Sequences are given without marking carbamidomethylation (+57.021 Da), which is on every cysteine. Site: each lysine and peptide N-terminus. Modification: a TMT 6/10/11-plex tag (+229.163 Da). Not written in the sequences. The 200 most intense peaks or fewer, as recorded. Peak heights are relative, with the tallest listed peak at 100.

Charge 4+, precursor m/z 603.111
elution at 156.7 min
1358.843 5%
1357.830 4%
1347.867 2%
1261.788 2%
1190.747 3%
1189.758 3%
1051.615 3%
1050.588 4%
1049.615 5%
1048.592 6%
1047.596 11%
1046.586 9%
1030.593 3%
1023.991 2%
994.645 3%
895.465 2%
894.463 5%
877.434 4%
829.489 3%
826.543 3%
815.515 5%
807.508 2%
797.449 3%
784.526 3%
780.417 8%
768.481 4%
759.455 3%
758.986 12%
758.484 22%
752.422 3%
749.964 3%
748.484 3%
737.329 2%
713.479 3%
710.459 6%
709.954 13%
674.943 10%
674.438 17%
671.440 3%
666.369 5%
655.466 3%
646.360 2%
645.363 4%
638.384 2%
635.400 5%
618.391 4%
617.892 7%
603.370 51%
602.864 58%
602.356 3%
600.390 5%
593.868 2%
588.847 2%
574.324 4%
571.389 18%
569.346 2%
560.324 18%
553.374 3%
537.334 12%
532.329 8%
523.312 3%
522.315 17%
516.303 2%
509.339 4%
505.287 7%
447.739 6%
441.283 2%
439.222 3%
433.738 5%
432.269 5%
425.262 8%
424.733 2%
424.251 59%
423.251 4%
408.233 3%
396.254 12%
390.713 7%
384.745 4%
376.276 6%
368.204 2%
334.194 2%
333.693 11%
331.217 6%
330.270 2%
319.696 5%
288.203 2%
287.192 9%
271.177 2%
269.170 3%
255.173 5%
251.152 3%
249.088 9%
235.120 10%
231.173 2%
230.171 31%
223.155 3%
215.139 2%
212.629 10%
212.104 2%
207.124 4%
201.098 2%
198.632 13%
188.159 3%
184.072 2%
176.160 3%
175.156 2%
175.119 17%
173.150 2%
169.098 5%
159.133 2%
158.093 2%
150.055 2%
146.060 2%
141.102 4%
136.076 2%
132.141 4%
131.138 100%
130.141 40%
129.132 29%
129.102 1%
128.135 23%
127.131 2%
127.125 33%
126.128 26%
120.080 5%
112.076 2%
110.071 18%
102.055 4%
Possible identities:
1) GHLENNPALEKLLPHIR (prob. 99%)
PTMs: only the fixed ones | Molecular formula: C103[13C]8H183N29[15N]2O28 | Theoretical neutral mass: 2408.4058 Da | Species: Mus musculus | Stretches of unproven order: none
Fragment ions: y1 (175.12), y2 (288.20), y3 (425.26), y4 (522.32), y5 (635.40), y6 (748.48), y7^2 (553.37), y8^2 (617.89), y9 (1347.87), y9^2 (674.44), y10^2 (709.95), y11^2 (758.48), b1 (287.19), b2 (424.25), b2^2 (212.63), b3 (537.33), b3^2 (269.17), b4^2 (333.69), b5 (780.42), b5^2 (390.71), b6 (894.46), b6^2 (447.74), y1-17 (158.09), y2-17 (271.18), y3-17 (408.23), y4-17 (505.29), y11-17^2 (749.96), b6-17 (877.43), b6-17^2 (439.22), a2 (396.25), a3 (509.34), a5 (752.42), internal PA-28 (141.10), internal PA (169.10), internal PH-28 (207.12), internal NP (212.10), internal HL-28 (223.16), internal PH (235.12), internal HL (251.15), internal LEK (600.39), internal LEKL (713.48), internal PALEK (768.48), imm E (102.06), imm H (110.07), whole tag (230.17), reporter (126.13), reporter (127.13), reporter (127.13), reporter (128.14), reporter (129.13), reporter (130.14), reporter (131.14), reporter 13C (132.14), whole tag 13C (231.17), b4^2 13C (334.19), y8^2 13C (618.39), y9^2 13C (674.94), y10^2 13C (710.46), y11^2 13C (758.99), b6 13C (895.47)

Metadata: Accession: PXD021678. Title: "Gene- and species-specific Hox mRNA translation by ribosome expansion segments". This one is from Mus musculus. The sample: strain: C3H/10T1/2; material: cell lysate; extract: 4xS1m aptamer RNA pulldown, RNase A eluate. Digestion: trypsin. Mass spectrometer LTQ Orbitrap Elite, fragmentation HCD.